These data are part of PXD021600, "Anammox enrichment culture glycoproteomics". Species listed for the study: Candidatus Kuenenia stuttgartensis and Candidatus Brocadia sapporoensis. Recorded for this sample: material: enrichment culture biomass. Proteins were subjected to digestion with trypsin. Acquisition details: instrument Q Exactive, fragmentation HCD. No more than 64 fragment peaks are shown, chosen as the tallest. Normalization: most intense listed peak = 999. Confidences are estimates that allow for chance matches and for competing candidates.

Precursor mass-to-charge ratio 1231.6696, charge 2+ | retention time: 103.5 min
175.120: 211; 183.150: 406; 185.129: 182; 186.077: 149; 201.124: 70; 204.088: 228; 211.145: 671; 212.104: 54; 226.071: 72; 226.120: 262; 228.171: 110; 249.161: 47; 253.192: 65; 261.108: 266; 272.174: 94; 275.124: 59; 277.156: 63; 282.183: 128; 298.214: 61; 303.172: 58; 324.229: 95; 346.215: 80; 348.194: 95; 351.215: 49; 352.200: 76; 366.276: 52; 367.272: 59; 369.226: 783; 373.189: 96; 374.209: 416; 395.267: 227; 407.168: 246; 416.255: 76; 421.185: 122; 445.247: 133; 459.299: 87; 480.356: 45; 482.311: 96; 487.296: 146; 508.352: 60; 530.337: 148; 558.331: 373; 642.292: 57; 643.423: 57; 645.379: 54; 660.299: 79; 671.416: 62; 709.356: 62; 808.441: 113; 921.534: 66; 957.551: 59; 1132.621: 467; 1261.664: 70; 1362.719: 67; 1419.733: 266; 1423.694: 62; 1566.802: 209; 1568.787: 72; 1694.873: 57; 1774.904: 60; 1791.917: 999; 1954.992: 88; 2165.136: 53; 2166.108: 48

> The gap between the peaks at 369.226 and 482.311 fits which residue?
They sit 113.085 apart, and that matches leucine or isoleucine (L/I) (residue mass 113.084).

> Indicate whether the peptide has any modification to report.
None to report.

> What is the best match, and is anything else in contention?
1. IALPLYPQFGTEPNIYYIPPR: 99%

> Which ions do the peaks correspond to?
1791.917: y15, 369.226: y3, 211.145: internal LP, 1132.621: y9, 374.209: internal PLY, 183.150: internal LP-CO, 1419.733: y12, 226.120: internal PQ, 395.267: b4, 175.120: y1, 1566.802: y13, 185.129: b2, 487.296: internal LPLY, 282.183: internal ALP, 808.441: y6, 482.311: y4, 373.189: internal PQF, 324.229: internal LPL, 272.174: y2, 1954.992: y16, 660.299: internal PQFGTE, 352.200: y3-NH3, 1261.664: y10, 1362.719: y11, 277.156: internal LY, 671.416: b6, 298.214: b3, 508.352: b5, 1774.904: y15-NH3, 367.272: a4, 643.423: a6, 1694.873: y14, 645.379: y5, 212.104: internal PN, 2165.136: y18, 351.215: y3-H2O, 249.161: internal LY-CO, 480.356: a5

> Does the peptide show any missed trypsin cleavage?
The peptide contains none.

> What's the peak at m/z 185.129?
mz=185.129; ion=b2; description=the first 2 residues (IA), charge 1+